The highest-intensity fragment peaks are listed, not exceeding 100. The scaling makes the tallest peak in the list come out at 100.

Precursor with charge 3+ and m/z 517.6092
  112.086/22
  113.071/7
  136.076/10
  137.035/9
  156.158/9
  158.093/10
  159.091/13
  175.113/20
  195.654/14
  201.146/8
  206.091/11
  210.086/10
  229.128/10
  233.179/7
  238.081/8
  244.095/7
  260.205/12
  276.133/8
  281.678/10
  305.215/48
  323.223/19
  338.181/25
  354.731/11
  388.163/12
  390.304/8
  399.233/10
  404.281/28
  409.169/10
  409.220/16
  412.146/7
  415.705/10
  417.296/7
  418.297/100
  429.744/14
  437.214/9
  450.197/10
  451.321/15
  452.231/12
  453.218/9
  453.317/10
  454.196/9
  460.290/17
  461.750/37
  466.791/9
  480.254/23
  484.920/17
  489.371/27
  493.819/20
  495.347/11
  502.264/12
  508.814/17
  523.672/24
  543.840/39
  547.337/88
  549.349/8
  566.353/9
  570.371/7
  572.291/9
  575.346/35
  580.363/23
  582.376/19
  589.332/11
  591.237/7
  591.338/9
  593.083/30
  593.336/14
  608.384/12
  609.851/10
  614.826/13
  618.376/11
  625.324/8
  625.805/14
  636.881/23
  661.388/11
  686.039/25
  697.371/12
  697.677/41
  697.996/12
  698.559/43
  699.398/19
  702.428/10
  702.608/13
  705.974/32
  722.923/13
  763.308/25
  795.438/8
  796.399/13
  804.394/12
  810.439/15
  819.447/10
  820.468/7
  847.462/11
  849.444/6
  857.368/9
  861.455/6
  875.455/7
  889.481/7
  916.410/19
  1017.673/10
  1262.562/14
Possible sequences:
1) (tmtpro)-LEAENN(-nh3)LAAYR (0.80)
2) (tmtpro)-LEAEN(-nh3)NLAAYR (0.10)
The site of the modification is ambiguous.
Protein match: Glial fibrillary acidic protein (GFAP, P14136)
Location: 163-173
Organism: Homo sapiens
Observed mass: 1549.806 Da
Fragment annotation (top candidate): 112.086 -> Imm-R-NH3; 136.076 -> Imm-Y; 158.093 -> y1-NH3; 305.215 -> intact tag; 338.181 -> y2; 390.304 -> a1; 409.220 -> y3; 412.146 -> internal-AENN(-nh3); 418.297 -> b1; 480.254 -> y4; 547.337 -> b2; 593.336 -> y5; 618.376 -> b3; 804.394 -> y7; 861.455 -> b5; 916.410 -> y8-NH3

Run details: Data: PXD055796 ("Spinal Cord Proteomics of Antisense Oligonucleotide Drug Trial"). In terms of species, the sample is from Homo sapiens. Sample conditions: run type: fraction series; material: spinal cord tissue; extract: high-pH reversed-phase peptide fraction; fraction: 49. Proteins were digested with trypsin. Peptides were fragmented with HCD and the spectra were recorded on Orbitrap Astral.